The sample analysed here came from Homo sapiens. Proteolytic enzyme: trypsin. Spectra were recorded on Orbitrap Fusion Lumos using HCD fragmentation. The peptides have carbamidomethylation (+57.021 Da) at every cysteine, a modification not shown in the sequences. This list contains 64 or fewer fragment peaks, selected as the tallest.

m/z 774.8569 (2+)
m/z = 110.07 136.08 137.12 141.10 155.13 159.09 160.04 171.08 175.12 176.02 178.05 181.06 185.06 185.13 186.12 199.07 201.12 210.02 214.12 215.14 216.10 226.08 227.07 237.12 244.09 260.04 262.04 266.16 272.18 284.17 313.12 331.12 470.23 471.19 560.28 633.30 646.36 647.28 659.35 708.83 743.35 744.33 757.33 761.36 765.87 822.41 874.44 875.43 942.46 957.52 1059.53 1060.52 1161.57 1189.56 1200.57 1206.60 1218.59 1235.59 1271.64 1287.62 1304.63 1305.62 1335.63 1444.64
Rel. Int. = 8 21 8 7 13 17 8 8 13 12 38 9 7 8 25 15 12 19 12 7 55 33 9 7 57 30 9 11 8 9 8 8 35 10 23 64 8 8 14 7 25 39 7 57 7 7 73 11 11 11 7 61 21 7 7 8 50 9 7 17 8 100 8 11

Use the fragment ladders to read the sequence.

The 2+ precursor ion, m/z 774.8569, has neutral mass 1547.699 Da.

The y-ion series, read from the C-terminus, with a start of 19.018 (water plus a proton):
y1 155.13: +136.11 = K(+8.01)
y2 284.17: +129.04 = E
y? 470.23: +186.06 = possibly W, or A + D, or E + G
y? 633.30: +163.07 = Y
y? 761.36: +128.06 = Q
y? 874.44: +113.08 = L/I
y? 1060.52: +186.08 = W
y? 1161.57: +101.05 = T
y? 1218.59: +57.02 = G
y? 1305.62: +87.03 = S
Intact peptide (MH+) less the final y ion: 243.09 = possibly D + Q, or E + N, or G + W

Here is the b series, read from the N-terminus and starting from a proton (1.007):
b2 244.09: +243.08 = possibly D + Q, or E + N, or G + W
b3 331.12: +87.03 = S

From these steps alone: [gap 243.08]SGTWLQY[gap 186.06]EK(+8.01). L = Leu or Ile.

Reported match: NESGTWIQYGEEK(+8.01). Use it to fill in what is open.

243.08: NE, 243.086 by calculation
186.06: GE, 186.064 by calculation
Whole peptide: calculated 1547.698 Da, measured 1547.699.

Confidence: near certain
Annotated peaks:
m/z 155.13: y1
m/z 284.17: y2
m/z 470.23: y4
m/z 633.30: y5
m/z 761.36: y6
m/z 874.44: y7
m/z 1060.52: y8
m/z 1161.57: y9
m/z 1218.59: y10
m/z 1305.62: y11
m/z 244.09: b2
m/z 331.12: b3
m/z 137.12: y1-H2O
m/z 266.16: y2-H2O
m/z 743.35: y6-H2O
m/z 744.33: y6-NH3
m/z 1200.57: y10-H2O
m/z 1287.62: y11-H2O
m/z 708.83: y12-H2O 2+
m/z 226.08: b2-H2O
m/z 227.07: b2-NH3
m/z 313.12: b3-H2O
m/z 471.19: b5-H2O
m/z 216.10: a2
m/z 136.08: immonium Y
m/z 159.09: immonium W